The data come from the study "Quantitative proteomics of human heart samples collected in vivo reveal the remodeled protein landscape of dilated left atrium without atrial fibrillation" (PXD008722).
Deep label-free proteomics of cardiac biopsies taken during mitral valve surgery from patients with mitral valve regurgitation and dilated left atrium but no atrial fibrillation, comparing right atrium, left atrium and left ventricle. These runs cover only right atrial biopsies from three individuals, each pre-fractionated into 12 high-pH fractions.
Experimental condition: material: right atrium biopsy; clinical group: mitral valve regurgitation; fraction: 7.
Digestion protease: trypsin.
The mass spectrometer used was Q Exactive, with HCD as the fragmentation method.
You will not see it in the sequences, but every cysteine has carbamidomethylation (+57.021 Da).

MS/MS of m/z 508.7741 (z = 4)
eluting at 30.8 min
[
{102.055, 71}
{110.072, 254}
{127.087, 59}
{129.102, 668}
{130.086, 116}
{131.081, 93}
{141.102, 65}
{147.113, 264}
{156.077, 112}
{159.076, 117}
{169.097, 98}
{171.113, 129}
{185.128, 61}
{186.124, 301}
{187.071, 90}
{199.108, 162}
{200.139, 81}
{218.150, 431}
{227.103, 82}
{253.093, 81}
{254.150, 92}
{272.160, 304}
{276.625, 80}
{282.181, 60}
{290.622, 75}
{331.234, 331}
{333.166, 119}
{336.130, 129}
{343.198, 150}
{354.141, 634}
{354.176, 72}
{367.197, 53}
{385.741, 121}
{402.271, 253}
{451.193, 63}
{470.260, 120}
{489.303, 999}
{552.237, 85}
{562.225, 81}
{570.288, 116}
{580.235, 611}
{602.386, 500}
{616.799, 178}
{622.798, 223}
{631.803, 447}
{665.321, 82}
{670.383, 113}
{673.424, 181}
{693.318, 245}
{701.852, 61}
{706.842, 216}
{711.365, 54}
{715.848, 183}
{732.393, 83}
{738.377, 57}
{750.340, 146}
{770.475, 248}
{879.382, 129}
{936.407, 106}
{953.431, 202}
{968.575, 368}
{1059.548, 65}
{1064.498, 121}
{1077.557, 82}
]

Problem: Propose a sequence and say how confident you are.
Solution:
- TDHPEIGEGKPTPALSALAK, 99%

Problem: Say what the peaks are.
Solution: y(1) at 147.113, y(2) at 218.150, y(3) at 331.234, y(4) at 402.271, y(5) at 489.303, y(6) at 602.386, y(7) at 673.424, y(8) at 770.475, y(8)^2 at 385.741, y(10) at 968.575, y(14)^2 at 670.383, b(3) at 354.141, b(4) at 451.193, b(5) at 580.235, b(5)^2 at 290.622, b(6) at 693.318, b(7) at 750.340, b(8) at 879.382, b(9) at 936.407, b(10) at 1064.498, b(12)^2 at 631.803, b(14)^2 at 715.848, y(1)-18 at 129.102, y(1)-17 at 130.086, y(2)-18 at 200.139, b(3)-18 at 336.130, b(5)-18 at 562.225, b(12)-18^2 at 622.798, b(14)-18^2 at 706.842, a(5) at 552.237, a(6) at 665.321, int. SA-28 at 131.081, int. PA-28 at 141.102, int. SA at 159.076, int. PA at 169.097, int. IG at 171.113, int. AL at 185.128, int. GK at 186.124, int. GE at 187.071, int. PT at 199.108, int. PE at 227.103, int. DH at 253.093, int. ALS-18 at 254.150, int. ALS at 272.160, int. PAL at 282.181, int. ALSA at 343.198, int. PTPA at 367.197, E immonium at 102.055, H immonium at 110.072

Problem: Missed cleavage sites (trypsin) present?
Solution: Zero missed sites.